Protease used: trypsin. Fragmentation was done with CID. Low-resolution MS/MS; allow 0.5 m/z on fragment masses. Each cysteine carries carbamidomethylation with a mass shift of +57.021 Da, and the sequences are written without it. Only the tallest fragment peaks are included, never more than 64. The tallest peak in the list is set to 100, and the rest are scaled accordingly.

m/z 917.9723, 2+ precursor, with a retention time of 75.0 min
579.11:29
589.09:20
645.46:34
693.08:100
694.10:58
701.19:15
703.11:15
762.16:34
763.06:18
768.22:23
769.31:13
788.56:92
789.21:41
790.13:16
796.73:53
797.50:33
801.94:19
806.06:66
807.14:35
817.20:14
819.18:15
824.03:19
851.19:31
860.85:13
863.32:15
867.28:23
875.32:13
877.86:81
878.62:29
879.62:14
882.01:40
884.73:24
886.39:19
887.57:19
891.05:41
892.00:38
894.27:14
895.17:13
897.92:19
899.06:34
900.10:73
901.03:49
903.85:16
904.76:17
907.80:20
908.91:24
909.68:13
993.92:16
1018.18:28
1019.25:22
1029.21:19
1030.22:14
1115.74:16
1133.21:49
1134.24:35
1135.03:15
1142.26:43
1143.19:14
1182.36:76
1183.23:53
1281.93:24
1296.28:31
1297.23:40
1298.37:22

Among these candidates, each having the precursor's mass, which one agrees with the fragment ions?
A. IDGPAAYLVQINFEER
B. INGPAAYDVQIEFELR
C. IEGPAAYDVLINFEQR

C fits best. Compare the matched b and y ions: 3 for A, 6 for B and 11 for C.

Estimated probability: 0.99
Peak annotations:
mz,ion
579.11,y4
693.08,y5
694.10,y5+i
768.22,y13^2
796.73,y14^2
806.06,y6
807.14,y6+i
817.20,b8
908.91,precursor-H2O^2
1018.18,y8
1019.25,y8+i
1029.21,b10
1030.22,b10+i
1133.21,y9
1134.24,y9+i
1142.26,b11
1143.19,b11+i
1296.28,y10